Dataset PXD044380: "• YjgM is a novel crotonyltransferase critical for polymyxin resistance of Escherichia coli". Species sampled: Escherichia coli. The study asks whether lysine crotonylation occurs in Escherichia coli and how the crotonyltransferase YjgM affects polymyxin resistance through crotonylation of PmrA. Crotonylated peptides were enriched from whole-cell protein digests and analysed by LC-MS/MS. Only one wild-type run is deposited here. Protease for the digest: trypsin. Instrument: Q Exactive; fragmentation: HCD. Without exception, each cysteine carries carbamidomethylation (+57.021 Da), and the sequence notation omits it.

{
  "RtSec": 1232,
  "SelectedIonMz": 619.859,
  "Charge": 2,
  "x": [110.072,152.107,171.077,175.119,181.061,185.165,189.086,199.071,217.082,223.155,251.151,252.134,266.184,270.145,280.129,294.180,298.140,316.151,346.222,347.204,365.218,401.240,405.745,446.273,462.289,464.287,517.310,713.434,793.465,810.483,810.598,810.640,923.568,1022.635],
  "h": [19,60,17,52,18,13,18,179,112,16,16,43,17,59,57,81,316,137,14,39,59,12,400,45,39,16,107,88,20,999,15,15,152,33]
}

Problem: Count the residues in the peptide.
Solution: A total of 11 residues.

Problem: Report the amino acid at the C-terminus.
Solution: R = arginine.

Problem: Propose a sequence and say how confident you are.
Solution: ESVLPK(cr)AVTAR
Confidence in the match: confident

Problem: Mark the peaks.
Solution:
175.119	y1
189.086	a2
199.071	b2-H2O
217.082	b2
266.184	internal PK(cr)-CO
294.180	internal PK(cr)
298.140	b3-H2O
316.151	b3
347.204	y3
365.218	internal PK(cr)A
405.745	y7^2
446.273	y4
462.289	y8^2
464.287	internal PK(cr)AV
517.310	y5
713.434	y6
793.465	y7-NH3
810.483	y7
923.568	y8
1022.635	y9